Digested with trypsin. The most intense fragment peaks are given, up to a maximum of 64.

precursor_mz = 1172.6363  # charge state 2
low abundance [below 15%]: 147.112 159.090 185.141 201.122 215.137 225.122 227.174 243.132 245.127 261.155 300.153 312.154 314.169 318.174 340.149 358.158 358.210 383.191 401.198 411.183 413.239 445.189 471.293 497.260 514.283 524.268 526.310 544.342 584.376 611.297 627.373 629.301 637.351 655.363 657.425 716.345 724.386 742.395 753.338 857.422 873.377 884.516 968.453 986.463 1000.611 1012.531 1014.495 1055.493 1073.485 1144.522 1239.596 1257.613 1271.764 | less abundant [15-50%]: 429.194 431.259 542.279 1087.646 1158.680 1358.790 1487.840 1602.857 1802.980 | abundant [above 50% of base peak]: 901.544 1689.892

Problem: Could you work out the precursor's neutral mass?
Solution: 2343.258 Da, the result of (m/z minus 1.00728) times 2.

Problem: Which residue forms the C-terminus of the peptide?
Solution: It is lysine (K).

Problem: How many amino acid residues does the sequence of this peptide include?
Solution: The peptide has 22 residues.

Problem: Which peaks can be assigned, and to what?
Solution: y1 +K at 147.11, y2 +N at 261.16, y3 +G at 318.17, y4 +L at 431.26, y5 +I at 544.34, y6 +L at 657.43, y8 +PF at 901.54, y9 +V at 1000.61, y10 +S at 1087.65, y11 +A at 1158.68, y12 +L at 1271.76, y13 +S at 1358.79, y14 +E at 1487.84, y15 +D at 1602.86, y16 +S at 1689.89, y17 +L at 1802.98, b2 +EL at 243.13, b3 +D at 358.16, b4 +A at 429.19, b5 +L at 542.28, b6 +L at 655.36, b7 +S at 742.40, b8 +D at 857.42, b9 +E at 986.46, b10 +S at 1073.49, b12 +LA at 1257.61, y8-NH3 at 884.52, b2-H2O at 225.12, b3-H2O at 340.15, b4-H2O at 411.18, b5-H2O at 524.27, b6-H2O at 637.35, b7-H2O at 724.39, b9-H2O at 968.45, b12-H2O at 1239.60, a2 at 215.14, a4 at 401.20, a5 at 514.28, internal LS at 201.12, internal LL at 227.17, internal PF at 245.13, internal LDA at 300.15, internal PFL at 358.21, internal LDAL at 413.24, internal LSDE at 445.19, internal PFLI at 471.29, internal PFLIL at 584.38

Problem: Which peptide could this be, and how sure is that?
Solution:
#1 ELDALLSDESLASVPFLILGNK 99%

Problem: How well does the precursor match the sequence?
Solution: The calculated m/z is 1172.6359, so the error is +0.3 ppm.